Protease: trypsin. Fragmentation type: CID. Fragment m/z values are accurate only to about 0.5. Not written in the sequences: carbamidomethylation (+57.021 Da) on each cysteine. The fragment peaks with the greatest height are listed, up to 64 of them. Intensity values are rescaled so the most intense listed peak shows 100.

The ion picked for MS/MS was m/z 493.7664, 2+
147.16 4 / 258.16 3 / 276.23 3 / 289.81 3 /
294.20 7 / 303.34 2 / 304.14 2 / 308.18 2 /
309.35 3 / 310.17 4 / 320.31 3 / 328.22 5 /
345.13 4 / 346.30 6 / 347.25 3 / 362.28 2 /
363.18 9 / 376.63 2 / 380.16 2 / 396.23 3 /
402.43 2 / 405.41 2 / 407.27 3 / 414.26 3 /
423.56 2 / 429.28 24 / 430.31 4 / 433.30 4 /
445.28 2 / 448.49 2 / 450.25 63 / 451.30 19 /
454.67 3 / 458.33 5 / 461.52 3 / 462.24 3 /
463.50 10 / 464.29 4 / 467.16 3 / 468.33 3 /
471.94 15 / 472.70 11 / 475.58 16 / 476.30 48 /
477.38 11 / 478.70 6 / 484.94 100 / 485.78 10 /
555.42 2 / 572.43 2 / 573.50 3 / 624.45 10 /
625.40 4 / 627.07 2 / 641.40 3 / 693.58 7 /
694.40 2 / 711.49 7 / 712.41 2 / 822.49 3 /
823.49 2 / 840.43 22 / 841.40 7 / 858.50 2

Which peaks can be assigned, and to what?
147.16,y1
258.16,y2-H2O
276.23,y2
363.18,y3
396.23,b4-H2O
414.26,b4
429.28,y8++
458.33,y4-H2O
476.30,y4
477.38,y4 iso1
484.94,parent-H2O++
555.42,y5-H2O
624.45,b6
625.40,b6 iso1
711.49,b7
712.41,b7 iso1
822.49,b8-H2O
840.43,b8
841.40,b8 iso1

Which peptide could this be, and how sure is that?
1) EGRAPISEK, 0.99

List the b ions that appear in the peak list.
b4, b6, b7 and b8.

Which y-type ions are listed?
y1, y2, y3, y4 and y8.

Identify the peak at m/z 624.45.
The signal at m/z 624.45 is annotated b6: the first 6 residues (EGRAPI), charge 1+.